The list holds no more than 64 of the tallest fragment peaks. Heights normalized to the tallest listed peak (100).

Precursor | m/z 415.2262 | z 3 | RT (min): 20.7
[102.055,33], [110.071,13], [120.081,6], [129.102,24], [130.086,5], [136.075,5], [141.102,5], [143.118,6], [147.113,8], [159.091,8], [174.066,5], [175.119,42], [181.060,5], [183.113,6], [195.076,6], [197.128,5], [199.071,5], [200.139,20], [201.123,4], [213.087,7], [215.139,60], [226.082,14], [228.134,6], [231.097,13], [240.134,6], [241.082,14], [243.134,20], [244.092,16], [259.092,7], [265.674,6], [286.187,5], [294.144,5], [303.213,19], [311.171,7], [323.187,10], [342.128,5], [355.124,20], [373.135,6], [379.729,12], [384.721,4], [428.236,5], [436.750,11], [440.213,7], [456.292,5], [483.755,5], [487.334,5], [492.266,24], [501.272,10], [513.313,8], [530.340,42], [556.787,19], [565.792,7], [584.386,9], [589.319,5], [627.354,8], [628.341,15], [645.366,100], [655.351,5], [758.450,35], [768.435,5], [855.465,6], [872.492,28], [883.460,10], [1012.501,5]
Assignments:
175.119 y1+ +R
303.213 y2+ +K
530.340 y4+ +NI
265.674 y4++
645.366 y5+ +D
323.187 y5++
758.450 y6+ +I
379.729 y6++
872.492 y7+ +N
436.750 y7++
501.272 y8++ +E
565.792 y9++ +E
243.134 b2+ +LE
286.187 y2-NH3+
200.139 y3-NH3++
513.313 y4-NH3+
627.354 y5-H2O+
628.341 y5-NH3+
855.465 y7-NH3+
428.236 y7-NH3++
492.266 y8-H2O++
556.787 y9-H2O++
215.139 a2+
226.082 int EN-H2O
228.134 int NI
231.097 int EE-CO
241.082 int EE-H2O
244.092 int EN
259.092 int EE
355.124 int EEN-H2O
373.135 int EEN
102.055 imm(E)
Peptide matches:
1. LEENIDNIKR: confident, 99%
Chemical formula: C52H90N16O19
From protein: DNA repair protein RAD50 (RAD50, Q92878)
Location: 1060-1069

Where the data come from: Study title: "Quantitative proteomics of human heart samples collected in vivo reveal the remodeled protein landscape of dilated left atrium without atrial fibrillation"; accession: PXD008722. Biological source: Homo sapiens. The sample: material: right atrium biopsy; clinical group: mitral valve regurgitation; fraction: 4. Cleaved with trypsin. The peptide ions were fragmented by HCD; the mass spectrometer was Q Exactive.